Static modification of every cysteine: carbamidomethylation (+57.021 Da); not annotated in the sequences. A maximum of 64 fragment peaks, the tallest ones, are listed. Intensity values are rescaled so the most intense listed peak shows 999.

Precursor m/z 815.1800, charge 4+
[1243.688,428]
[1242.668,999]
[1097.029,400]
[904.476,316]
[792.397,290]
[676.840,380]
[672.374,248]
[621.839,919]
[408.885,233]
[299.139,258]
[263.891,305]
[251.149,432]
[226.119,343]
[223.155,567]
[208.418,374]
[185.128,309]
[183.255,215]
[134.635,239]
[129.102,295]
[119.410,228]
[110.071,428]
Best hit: IAESNHIKLSGSN[+0.9840]PYTTVTPQIINSKWEK selected as M+1
Match confidence: very weak, 25%
Alternatives: IAESN[+0.9840]HIKLSGSNPYTTVTPQIINSKWEK selected as M+1 - very weak, 25%; IAESNHIKLSGSNPYTTVTPQIINSKWEK selected as M+2 - very weak, 5%
Precursor neutral mass: 3256.691 Da (M+1 peak)
Peak identities, assuming the first: 110.071 is Imm-H, 129.102 is y1-H2O, 185.128 is b2, 223.155 is internal HI-CO, 226.119 is internal PQ, 251.149 is internal HI, 621.839 is y10^2+, 672.374 is y11^2+, 676.840 is b13^2+, 904.476 is y7, 1242.668 is y10

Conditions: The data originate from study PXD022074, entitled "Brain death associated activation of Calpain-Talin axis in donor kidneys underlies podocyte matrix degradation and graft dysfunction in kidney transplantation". The biological material was derived from Homo sapiens. Sample details: run type: fraction series; material: kidney cortex biopsy, pooled; fraction: gel slice 08. Peptides were produced with trypsin as the protease. Measurements were performed with Q Exactive HF as the instrument.